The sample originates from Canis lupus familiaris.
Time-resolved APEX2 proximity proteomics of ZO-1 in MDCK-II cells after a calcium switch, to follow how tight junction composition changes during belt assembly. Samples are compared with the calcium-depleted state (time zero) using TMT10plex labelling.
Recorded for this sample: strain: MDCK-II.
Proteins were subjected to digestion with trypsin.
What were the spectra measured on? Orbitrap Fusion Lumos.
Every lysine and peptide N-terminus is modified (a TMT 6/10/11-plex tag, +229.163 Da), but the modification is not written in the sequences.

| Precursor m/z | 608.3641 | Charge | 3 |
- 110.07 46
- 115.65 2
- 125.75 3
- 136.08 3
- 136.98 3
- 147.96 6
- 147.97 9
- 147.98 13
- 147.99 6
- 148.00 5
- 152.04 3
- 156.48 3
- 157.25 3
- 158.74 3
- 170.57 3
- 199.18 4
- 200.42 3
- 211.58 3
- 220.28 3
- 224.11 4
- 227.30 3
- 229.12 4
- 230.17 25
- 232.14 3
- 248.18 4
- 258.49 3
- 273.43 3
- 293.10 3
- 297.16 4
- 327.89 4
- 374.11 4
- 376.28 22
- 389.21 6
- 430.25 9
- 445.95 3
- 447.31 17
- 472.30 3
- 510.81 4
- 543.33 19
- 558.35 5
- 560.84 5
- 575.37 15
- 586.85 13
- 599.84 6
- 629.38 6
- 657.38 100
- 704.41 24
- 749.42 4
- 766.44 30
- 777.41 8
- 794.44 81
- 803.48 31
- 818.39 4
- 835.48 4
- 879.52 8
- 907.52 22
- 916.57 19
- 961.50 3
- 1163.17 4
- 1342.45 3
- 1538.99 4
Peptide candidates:
#1 EALNHLIVEQAK (prob. 0.99)
Mods: only the fixed ones; Theoretical neutral mass: 1822.0718 Da; Explained intensity: 75%; Cleavages seen: 10 of 11; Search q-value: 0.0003; Residues whose order the peaks leave open: E1-A2
Fragment matches:
657.38 → b4+
794.44 → b5+
110.07 → imm(H)
803.48 → y5+
766.44 → a5+
230.17 → tag ion
704.41 → y4+
907.52 → b6+
376.28 → y1+
916.57 → y6+
543.33 → b3+
447.31 → y2+
575.37 → y3+
430.25 → b2+
879.52 → a6+
777.41 → b5-NH3+
629.38 → a4+
389.21 → b5-NH3++
558.35 → y3-NH3+
510.81 → b7++
229.12 → int. VE